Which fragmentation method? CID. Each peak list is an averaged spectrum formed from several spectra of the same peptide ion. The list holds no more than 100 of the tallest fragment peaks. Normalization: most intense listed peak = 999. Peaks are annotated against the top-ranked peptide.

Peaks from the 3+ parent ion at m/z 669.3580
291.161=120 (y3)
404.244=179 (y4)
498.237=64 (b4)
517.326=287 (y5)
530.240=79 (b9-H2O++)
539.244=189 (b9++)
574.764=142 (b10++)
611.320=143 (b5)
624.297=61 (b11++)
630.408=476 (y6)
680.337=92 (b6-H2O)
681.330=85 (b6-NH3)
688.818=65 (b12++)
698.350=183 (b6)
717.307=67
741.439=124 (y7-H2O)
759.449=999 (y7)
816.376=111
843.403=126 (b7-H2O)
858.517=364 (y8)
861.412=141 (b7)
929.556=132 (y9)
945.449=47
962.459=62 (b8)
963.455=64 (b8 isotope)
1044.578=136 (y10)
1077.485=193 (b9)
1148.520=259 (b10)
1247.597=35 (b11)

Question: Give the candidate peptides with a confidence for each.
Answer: NFVHLSYTDAVELLLGSK (almost certain, 99%)

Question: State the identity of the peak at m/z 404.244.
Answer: The m/z 404.244 peak is y4, meaning the last 4 residues (LGSK), charge 1+.

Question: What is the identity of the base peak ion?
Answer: m/z 759.449: y7, the last 7 residues (ELLLGSK), charge 1+.

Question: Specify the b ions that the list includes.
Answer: b4, b5, b6, b7, b8, b9, b10, b11 and b12.